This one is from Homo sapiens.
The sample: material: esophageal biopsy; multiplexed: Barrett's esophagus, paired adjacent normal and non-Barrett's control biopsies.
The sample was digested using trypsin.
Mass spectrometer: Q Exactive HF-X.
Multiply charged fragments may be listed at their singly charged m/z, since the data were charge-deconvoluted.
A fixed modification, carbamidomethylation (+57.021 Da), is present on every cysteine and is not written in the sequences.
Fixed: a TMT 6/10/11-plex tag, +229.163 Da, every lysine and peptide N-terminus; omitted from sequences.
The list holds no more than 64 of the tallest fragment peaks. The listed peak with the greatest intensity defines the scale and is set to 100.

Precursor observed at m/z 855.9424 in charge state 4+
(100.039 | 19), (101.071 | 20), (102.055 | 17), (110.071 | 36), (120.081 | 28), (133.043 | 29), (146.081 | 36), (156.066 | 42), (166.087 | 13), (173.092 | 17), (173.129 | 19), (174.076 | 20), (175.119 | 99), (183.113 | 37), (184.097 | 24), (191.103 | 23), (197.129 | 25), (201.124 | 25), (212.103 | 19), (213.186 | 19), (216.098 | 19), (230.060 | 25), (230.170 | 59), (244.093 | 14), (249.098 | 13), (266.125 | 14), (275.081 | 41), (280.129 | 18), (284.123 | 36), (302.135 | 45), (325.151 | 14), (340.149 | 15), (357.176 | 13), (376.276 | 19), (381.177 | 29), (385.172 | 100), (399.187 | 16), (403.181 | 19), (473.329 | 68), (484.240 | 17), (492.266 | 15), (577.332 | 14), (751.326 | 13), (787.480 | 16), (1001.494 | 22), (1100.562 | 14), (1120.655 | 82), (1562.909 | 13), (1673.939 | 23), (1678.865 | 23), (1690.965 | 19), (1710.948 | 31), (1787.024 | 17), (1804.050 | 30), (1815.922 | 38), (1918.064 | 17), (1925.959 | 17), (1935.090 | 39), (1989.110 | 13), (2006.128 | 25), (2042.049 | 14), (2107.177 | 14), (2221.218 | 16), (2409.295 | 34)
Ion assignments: -
Proposed sequence: none found
Observed mass: 3419.740 Da